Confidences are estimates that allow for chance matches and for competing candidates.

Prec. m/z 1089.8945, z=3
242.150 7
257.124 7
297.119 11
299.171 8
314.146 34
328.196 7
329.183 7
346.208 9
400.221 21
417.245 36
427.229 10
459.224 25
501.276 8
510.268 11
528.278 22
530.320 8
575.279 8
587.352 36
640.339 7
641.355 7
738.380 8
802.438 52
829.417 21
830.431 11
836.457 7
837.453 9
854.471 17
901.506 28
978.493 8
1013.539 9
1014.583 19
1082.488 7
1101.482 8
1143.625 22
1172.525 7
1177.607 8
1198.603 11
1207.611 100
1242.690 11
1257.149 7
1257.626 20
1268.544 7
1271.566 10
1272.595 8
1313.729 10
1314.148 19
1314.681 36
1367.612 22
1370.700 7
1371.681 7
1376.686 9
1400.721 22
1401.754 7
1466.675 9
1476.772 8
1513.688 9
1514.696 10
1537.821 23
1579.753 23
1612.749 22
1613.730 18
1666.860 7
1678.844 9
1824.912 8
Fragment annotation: [(242.15, "internal QI"), (257.12, "internal QQ"), (299.17, "internal LGQ"), (314.15, "internal GQQ"), (328.20, "y3-H2O"), (329.18, "y3-NH3"), (346.21, "y3"), (400.22, "b4"), (417.25, "y4"), (427.23, "internal LGQQ"), (459.22, "internal PVFD"), (510.27, "b5-H2O"), (528.28, "b5"), (530.32, "y5"), (587.35, "y6"), (641.36, "b6"), (738.38, "b7-NH3"), (802.44, "y8"), (836.46, "b8-H2O"), (837.45, "b8-NH3"), (854.47, "b8"), (901.51, "y9"), (978.49, "y19(2+)"), (1014.58, "y10"), (1143.63, "y11"), (1198.60, "y23-H2O(2+)"), (1207.61, "y23(2+)"), (1242.69, "y12"), (1257.15, "y24(2+)"), (1313.73, "y13"), (1314.15, "y25(2+)"), (1370.70, "y26(2+)"), (1537.82, "y15"), (1666.86, "y16"), (1824.91, "y18")]
Candidates:
1. TLGQQINVPVFDMGTEHSAVEIVSQGLAQAK (99%)
Modifications: none
Elemental formula: C142H231N39O47S
Calculated monoisotopic mass: 3266.6605 Da
Error: +0.3 ppm
Matched intensity: 63%
Bond coverage: 19 of 30
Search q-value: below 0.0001
From protein: Signal recognition particle protein (ffh, Q54431)
Residues: 151-181
Species: Streptococcus mutans
Measured neutral mass: 3266.662 Da
Residues whose order the peaks leave open: T1-Q4, P9-D12, G14-T15, H17-S18, S24-Q25, Q29-K31

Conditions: Source organism: Streptococcus mutans serotype C. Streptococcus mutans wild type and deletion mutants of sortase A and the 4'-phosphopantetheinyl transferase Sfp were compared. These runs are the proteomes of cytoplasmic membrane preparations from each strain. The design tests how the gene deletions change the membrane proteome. Experimental condition: material: cytoplasmic membrane; medium: Terleckyj defined medium; genotype: srtA deletion. The protease here was trypsin. Note that the instrument was Q Exactive HF.